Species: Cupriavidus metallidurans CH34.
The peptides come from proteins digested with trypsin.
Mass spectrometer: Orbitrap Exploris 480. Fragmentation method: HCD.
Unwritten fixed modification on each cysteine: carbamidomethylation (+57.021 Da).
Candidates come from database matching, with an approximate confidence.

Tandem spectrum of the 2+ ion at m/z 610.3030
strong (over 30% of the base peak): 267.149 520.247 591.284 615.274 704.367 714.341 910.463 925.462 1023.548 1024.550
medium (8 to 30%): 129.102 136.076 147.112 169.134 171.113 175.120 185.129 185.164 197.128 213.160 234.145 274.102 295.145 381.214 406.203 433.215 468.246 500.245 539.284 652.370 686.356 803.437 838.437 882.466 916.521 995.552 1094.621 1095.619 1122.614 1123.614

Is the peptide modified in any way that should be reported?
No, there is none to report.

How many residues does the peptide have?
Its length is 11 residues.

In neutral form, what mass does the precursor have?
Take the m/z, subtract 1.00728, multiply what remains by 2, and you get 1218.591 Da.

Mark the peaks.
147.112 y1 +K, 234.145 y2 +S, 381.214 y3 +F, 468.246 y4 +S, 539.284 y5 +A, 652.370 y6 +L, 838.437 y8 +GE, 925.462 y9 +S, 295.145 b2 +FF, 129.102 y1-H2O, 267.149 a2, 274.102 SGE internal

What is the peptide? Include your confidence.
FFSGELASFSK
Probability: 0.99
Likely co-fragmented peptide: RVEDDVPVLVIASGSNR (3+, m/z 609.33): 175.120 y1, 433.215 y4, 500.245 b4, 520.247 y5, 591.284 y6, 615.274 b5, 704.367 y7, 714.341 b6, 803.437 y8, 910.463 b8, 916.521 y9, 1023.548 b9, 1122.614 b10